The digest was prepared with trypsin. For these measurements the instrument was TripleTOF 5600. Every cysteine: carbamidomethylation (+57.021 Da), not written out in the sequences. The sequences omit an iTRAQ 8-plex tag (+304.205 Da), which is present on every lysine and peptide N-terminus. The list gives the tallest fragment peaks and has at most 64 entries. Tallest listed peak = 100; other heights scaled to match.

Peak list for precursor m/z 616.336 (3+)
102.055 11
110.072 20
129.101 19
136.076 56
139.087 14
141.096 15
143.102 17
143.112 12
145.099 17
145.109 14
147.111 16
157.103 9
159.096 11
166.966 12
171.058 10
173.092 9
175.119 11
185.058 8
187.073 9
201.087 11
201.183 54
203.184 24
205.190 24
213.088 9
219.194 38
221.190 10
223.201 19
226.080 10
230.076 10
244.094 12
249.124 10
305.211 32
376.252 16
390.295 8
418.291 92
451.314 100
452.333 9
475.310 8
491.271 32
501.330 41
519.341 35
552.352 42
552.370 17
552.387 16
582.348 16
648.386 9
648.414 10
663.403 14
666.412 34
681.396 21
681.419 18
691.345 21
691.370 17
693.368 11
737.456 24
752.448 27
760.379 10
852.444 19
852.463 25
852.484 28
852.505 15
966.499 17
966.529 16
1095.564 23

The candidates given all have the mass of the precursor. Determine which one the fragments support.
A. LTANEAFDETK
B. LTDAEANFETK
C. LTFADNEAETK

Final answer: C, LTFADNEAETK.

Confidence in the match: firm
Ion assignments: 102.06 = imm E, 305.21 = tag ion, 390.30 = a1, 418.29 = b1, 451.31 = y1, 501.33 = b2-H2O, 519.34 = b2, 552.37 = y2, 648.41 = b3-H2O, 663.40 = y3-H2O, 666.41 = b3, 681.42 = y3, 737.46 = b4, 752.45 = y4, 852.48 = b5, 966.53 = b6, 1095.56 = b7